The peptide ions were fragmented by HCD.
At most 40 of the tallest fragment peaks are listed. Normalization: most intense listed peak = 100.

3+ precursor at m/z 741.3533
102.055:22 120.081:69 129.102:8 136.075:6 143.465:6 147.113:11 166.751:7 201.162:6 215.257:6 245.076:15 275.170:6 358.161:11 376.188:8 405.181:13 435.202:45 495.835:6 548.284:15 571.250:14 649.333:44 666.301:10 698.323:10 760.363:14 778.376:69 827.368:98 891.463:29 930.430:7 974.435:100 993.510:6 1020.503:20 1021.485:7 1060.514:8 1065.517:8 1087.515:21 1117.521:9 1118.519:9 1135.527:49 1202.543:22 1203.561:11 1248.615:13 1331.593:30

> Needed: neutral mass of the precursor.
2221.038 Da = 3 × (m/z − 1.00728).

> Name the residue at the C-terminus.
K = lysine.

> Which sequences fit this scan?
RYYGGTEFIDELETLC(+57.02)QK, 0.99

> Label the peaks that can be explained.
y1+	147.113
y2+	275.170
y3+	435.202
y4+	548.284
y5+	649.333
y6+	778.376
y7+	891.463
y8+	1020.503
y9+	1135.527
y10+	1248.615
b6+	698.323
b7+	827.368
b8+	974.435
b9+	1087.515
b10+	1202.543
b11+	1331.593
b11++	666.301
y1-H2O+	129.102
y6-H2O+	760.363
y9-H2O+	1117.521
b7-H2O++	405.181
int(DE)	245.076
int(IDE)	358.161
int(FID)	376.188
imm E	102.055
imm F	120.081
imm Y	136.075
y9-H2O+ isotope	1118.519